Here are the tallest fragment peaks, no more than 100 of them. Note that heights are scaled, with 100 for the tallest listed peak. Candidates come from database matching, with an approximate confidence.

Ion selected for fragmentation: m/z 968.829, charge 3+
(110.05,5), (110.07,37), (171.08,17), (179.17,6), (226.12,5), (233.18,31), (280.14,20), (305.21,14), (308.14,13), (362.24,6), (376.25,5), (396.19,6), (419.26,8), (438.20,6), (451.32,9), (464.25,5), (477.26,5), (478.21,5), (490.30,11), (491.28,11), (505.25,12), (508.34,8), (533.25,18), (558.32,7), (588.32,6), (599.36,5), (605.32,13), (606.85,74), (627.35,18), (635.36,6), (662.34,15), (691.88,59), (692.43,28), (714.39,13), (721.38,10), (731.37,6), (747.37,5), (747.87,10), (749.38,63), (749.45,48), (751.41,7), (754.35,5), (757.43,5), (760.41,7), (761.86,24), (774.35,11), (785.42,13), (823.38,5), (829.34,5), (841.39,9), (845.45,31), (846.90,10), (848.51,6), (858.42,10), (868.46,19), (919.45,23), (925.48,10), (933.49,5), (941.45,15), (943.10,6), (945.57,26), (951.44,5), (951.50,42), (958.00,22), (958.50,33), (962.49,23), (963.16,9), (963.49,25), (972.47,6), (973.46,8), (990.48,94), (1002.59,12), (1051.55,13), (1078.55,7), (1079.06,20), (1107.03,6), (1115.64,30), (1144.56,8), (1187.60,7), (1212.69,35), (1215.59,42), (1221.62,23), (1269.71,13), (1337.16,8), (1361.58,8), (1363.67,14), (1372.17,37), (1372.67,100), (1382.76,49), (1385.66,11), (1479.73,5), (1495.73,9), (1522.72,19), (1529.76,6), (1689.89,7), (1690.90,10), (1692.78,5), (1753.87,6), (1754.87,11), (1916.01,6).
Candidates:
1) [TMTpro]-GENGSP[Oxidation]GAPGAP[Oxidation]GHP[Oxidation]GPP[Oxidation]GPVGPSGK[TMTpro] [0.75]
Precursor neutral mass: 2903.465 Da
Marked peaks: imm. H at 110.07; P[Oxidation]G internal at 171.08; GAP internal at 226.12; intact tag at 305.21; P[Oxidation]GH internal at 308.14; b1 at 362.24; P[Oxidation]GAPG internal at 396.19; P[Oxidation]GPP[Oxidation]G internal at 438.20; y1 at 451.32; PP[Oxidation]GPV internal at 464.25; P[Oxidation]GHP[Oxidation]G internal at 478.21; b2 at 491.28; y2 at 508.34; PGAP[Oxidation]GH internal at 533.25; y9++ at 558.32; b3 at 605.32; y10++ at 606.85; y11++ at 635.36; b4 at 662.34; y12++ at 691.88; y4 at 692.43; a5 at 721.38; b5-H2O at 731.37; b5 at 749.38; y5 at 749.45; y13-H2O++ at 751.41; y13++ at 760.41; b14++ at 761.86; y15++ at 845.45; b16++ at 846.90; y6 at 848.51; b7 at 919.45; y7 at 945.57; y18++ at 958.00; y18++ M+1 at 958.50; a8 at 962.49; p-NH3+++ at 963.16; p-NH3+++ M+1 at 963.49; b8-H2O at 972.47; b8-NH3 at 973.46; b8 at 990.48; y8 at 1002.59; b22++ at 1107.03; y9 at 1115.64; b10 at 1144.56; a11 at 1187.60; y10 at 1212.69; b11 at 1215.59; y11 at 1269.71; y12 at 1382.76; b13 at 1385.66; b14 at 1522.72; y15 at 1689.89; y15 M+1 at 1690.90; b16 at 1692.78

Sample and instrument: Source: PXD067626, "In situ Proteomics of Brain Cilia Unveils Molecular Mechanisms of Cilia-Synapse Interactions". The sample originates from Mus musculus. Recorded for this sample: extract: streptavidin-enriched biotinylated proteins; fraction: fraction 4. enzyme=trypsin. Fragmentation type: HCD.